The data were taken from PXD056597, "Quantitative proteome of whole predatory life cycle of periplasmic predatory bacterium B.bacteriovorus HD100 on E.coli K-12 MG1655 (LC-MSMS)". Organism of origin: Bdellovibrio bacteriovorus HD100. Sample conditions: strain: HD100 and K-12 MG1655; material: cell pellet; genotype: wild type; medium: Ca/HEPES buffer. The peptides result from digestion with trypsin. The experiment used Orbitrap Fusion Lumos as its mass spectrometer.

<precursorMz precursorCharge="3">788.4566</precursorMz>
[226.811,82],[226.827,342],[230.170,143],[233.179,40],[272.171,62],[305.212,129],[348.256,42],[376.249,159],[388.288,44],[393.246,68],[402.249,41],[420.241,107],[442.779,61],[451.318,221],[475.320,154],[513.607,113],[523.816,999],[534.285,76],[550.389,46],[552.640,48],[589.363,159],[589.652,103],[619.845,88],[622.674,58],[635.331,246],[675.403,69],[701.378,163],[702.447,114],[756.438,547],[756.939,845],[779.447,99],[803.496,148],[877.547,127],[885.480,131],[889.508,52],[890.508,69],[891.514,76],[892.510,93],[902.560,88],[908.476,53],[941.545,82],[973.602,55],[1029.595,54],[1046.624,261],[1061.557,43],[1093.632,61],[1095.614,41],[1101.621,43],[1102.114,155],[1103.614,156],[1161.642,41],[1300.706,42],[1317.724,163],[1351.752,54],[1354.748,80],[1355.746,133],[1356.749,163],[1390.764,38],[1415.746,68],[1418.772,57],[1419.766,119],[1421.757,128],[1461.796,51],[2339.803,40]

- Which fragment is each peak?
  305.212 whole tag
348.256 a1
376.249 b1
475.320 b2
523.816 y7^2+
589.363 b3
702.447 b4
803.496 b5
902.560 b6
973.602 b7
1029.595 y7-17
1046.624 y7
1161.642 y8
1300.706 b10-17
1317.724 b10
1390.764 y10
1461.796 y11

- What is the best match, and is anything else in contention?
  (tmtpro)-AVNLTVAQTDPGIK(tmtpro)GDR (99%)

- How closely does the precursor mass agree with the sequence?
  +0.6 ppm, based on a calculated m/z of 788.4561.

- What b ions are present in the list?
  b1, b2, b3, b4, b5, b6, b7 and b10.